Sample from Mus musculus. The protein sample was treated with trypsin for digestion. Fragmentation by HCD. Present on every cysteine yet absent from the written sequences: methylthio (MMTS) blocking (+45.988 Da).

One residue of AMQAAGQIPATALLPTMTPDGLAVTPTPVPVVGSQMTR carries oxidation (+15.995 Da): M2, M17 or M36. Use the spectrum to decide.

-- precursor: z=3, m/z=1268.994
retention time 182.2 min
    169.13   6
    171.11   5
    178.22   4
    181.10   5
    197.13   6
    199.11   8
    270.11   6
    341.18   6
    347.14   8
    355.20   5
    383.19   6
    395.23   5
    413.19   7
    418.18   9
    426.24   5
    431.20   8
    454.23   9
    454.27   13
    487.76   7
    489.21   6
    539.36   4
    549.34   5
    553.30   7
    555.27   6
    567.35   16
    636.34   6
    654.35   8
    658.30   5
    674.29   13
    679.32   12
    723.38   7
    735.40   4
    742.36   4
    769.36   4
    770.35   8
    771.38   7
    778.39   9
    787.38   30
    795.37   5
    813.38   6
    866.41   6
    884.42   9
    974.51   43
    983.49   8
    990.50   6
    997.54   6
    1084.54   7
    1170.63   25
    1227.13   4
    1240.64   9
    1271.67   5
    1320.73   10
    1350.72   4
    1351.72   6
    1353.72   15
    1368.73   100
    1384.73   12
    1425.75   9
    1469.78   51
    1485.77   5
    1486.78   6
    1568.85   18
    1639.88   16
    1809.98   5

b_7 at 674.29, b_8 at 787.38 and b_14 at 1353.72: consistent with M2, not with M17. The assignment to M2 agrees with y_9 at 974.51, y_13 at 1368.73 and y_14 at 1469.78, while the assignment to M36 does not. M2 bears the modification, and the peptide is AM(ox)QAAGQIPATALLPTMTPDGLAVTPTPVPVVGSQMTR.

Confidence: 99%
Fragment annotation:
y_13: 1368.73
y_14: 1469.78
y_9: 974.51
b_8: 787.38
y_11: 1170.63
y_15: 1568.85
internal PATALL: 567.35
y_16: 1639.88
b_14: 1353.72
b_7: 674.29
internal PATAL: 454.27
y_6: 679.32
y_7: 778.39
b_13: 1240.64
b_4: 418.18
internal PDGLA: 454.23
y_28^2: 1425.75
internal PTMT: 431.20
b_3: 347.14
b_8-17: 770.35
internal PT: 199.11
b_8-64: 723.38
internal PDGLAV: 553.30
y_9^2: 487.76
b_5: 489.21
internal PDGL: 383.19
y_13-18+i: 1351.72
internal PV-28: 169.13
internal PDG: 270.11
internal PATA: 341.18
y_12^2: 636.34
internal PV: 197.13
internal GL: 171.11
y_18: 1809.98
internal PT-18: 181.10
internal PVPVVG: 549.34
y_12: 1271.67
internal PTPV: 395.23
y_14^2: 735.40
b_8-18: 769.36
y_13-18: 1350.72